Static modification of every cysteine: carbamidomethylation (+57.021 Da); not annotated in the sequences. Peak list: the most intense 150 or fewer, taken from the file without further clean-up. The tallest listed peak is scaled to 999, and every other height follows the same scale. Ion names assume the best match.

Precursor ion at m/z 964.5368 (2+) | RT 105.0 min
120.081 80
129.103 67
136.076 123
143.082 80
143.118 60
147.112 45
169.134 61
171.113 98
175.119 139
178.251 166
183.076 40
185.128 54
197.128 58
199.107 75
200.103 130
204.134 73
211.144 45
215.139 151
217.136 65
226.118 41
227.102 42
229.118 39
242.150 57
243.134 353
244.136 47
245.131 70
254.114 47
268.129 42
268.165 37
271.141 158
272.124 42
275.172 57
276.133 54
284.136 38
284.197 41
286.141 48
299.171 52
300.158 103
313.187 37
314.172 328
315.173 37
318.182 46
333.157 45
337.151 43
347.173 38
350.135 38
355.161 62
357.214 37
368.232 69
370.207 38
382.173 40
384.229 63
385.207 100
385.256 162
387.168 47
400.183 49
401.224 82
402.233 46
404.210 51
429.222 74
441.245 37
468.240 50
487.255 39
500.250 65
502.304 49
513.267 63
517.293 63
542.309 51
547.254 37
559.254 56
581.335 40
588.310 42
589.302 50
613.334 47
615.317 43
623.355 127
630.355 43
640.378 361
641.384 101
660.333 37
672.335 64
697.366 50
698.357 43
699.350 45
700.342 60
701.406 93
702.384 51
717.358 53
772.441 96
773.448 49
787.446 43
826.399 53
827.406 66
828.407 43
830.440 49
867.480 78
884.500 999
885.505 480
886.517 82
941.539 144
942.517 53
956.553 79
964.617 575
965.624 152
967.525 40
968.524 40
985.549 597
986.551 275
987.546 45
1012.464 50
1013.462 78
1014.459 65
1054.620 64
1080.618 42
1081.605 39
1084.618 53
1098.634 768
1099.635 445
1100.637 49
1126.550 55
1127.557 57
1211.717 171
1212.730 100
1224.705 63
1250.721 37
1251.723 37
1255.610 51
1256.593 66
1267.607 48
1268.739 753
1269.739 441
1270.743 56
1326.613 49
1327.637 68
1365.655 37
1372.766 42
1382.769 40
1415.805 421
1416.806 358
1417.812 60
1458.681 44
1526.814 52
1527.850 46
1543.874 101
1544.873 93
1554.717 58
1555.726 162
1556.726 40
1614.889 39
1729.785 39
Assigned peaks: 175.12 (y1 +R); 385.26 (y3 +PL); 640.38 (y6 +PGT); 787.45 (y7 +F); 884.50 (y8 +P); 985.55 (y9 +T); 1098.63 (y10 +L); 1211.72 (y11 +I); 1268.74 (y12 +G); 1415.81 (y13 +F); 1543.87 (y14 +Q); 772.44 (y14(2+)); 1614.89 (y15 +A); 243.13 (b2 +LE); 314.17 (b3 +A); 385.21 (b4 +A); 513.27 (b5 +Q); 660.33 (b6 +F); 717.36 (b7 +G); 830.44 (b8 +I); 368.23 (y3-17); 623.36 (y6-17); 867.48 (y8-17); 1080.62 (y10-18); 1081.61 (y10-17); 1250.72 (y12-18); 699.35 (b7-18); 215.14 (a2); 357.21 (a4); 143.08 (internal-AA); 143.12 (internal-GI-28); 171.11 (internal-GI); 199.11 (internal-TP); 200.10 (internal-AQ); 211.14 (internal-PL); 245.13 (internal-PF); 254.11 (internal-EAA-18); 271.14 (internal-AAQ); 272.12 (internal-EAA); 276.13 (internal-QF); 284.20 (internal-GIL); 318.18 (internal-FGI); 333.16 (internal-QFG); 347.17 (internal-AQF); 400.18 (internal-EAAQ); 500.25 (internal-PFPGT); 120.08 (imm F); 244.14 (b2 isotope); 315.17 (b3 isotope); 641.38 (y6 isotope); 885.51 (y8 isotope); 986.55 (y9 isotope); 1099.64 (y10 isotope); 1100.64 (y10 2nd isotope); 1212.73 (y11 isotope); 1251.72 (y12-18 isotope); 1269.74 (y12 isotope); 1270.74 (y12 2nd isotope); 1416.81 (y13 isotope); 1417.81 (y13 2nd isotope); 1544.87 (y14 isotope)
Likeliest peptide: LEAAQFGILTPFPGTPLR
How sure: very high, 99%
Alternatives: nothing close
Calculated monoisotopic mass: 1927.0567 Da; Error: +1.2 ppm; Bond coverage: 13 of 17; Neutral mass: 1927.059 Da; Order taken from the database: L1-E2, P13-T15, P16-L17

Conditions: The sample analysed here came from Moorella thermoacetica ATCC 39073. Recorded for this sample: strain: ATCC 39073. Digest: trypsin. The fragmentation method was HCD, and the measurements were made on Orbitrap Fusion Lumos.